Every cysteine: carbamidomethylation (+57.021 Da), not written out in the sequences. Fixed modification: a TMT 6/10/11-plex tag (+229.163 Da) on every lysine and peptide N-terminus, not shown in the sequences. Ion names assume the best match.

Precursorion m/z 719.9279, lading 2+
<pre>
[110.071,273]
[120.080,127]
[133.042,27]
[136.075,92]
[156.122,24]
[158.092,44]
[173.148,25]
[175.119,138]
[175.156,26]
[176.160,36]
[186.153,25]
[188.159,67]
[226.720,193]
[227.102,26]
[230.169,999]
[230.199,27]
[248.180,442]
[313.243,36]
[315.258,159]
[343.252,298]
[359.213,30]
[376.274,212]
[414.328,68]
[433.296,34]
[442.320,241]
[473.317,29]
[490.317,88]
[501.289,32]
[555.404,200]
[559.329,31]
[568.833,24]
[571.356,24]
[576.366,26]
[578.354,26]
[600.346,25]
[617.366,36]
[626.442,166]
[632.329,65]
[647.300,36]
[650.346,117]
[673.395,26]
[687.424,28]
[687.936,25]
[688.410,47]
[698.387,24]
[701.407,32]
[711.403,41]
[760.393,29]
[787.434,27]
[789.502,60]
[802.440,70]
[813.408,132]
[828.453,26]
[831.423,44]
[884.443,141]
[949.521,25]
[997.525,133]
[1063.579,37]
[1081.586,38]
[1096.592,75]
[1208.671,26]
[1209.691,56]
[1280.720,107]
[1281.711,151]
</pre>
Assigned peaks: 376.274 y1, 490.317 y2, 650.346 y3, 813.408 y4, 884.443 y5, 997.525 y6, 1096.592 y7, 343.252 b1, 442.320 b2, 555.404 b3, 626.442 b4, 789.502 b5, 949.521 b6, 1063.579 b7, 632.329 y3-H2O, 315.258 a1, 414.328 a2, 711.403 p-NH3²⁺, 133.042 C(cam) immonium, 136.075 Y immonium, 230.169 intact tag
Ranked matches:
- LVLAYCNK | very high, 99%
Modifications: only the fixed ones; Precursor error: -0.5 ppm; Backbone bonds with an ion: 7 of 7; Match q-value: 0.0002; Measured neutral mass: 1437.841 Da; Residues whose order the peaks leave open: none

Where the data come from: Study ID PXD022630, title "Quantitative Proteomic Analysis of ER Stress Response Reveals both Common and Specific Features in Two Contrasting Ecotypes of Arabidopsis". The sample under study is from Arabidopsis thaliana. Experimental condition: material: whole seedlings. Cleavage enzyme: trypsin. Instrument: Q Exactive (fragmentation by HCD).